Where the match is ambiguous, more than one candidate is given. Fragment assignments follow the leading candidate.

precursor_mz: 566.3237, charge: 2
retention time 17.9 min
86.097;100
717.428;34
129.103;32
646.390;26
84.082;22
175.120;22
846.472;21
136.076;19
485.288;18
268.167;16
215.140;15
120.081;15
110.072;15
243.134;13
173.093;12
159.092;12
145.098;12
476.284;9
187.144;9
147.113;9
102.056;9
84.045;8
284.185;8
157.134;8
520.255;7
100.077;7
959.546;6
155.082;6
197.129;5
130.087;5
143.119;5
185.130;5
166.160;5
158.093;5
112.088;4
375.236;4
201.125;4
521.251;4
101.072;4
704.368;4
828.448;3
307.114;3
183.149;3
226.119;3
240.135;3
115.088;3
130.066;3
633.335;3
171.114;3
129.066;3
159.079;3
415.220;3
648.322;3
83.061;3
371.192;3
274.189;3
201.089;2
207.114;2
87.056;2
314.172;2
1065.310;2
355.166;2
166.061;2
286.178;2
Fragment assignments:
175.120,y1
274.189,y2
375.236,y3
476.284,y4
646.390,y6
717.428,y7
846.472,y8
173.093,b2
286.178,b3
415.220,b4
158.093,y1-NH3
155.082,b2-H2O
268.167,b3-H2O
145.098,a2
101.072,int AG-CO
129.066,int AG
143.119,int GI-CO
171.114,int GI
187.144,int TL-CO
197.129,int TL-H2O
201.089,int EA
201.125,int TV
215.140,int TL
243.134,int LE
314.172,int LEA
371.192,int LEAG
84.045,immonium E-H2O
86.097,immonium L/I
102.056,immonium E
112.088,immonium R-NH3
Putative peptide: ATLEAGITTVR 0.99
Formula: C48H86N14O17 | Explained intensity: 60% | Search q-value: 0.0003 | Species: Nitrospira moscoviensis | Precursor neutral mass: 1130.633 Da | Order not fixed by the main ion series: A1-T2, G6-I7

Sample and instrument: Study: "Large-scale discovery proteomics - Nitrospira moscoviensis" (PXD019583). The sample was sourced from Nitrospira moscoviensis. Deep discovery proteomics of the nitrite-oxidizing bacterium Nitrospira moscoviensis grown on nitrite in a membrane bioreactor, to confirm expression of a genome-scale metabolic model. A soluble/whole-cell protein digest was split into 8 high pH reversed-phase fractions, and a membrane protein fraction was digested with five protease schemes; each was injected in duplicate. Proteolysis: trypsin. The experiment used Q Exactive as its mass spectrometer.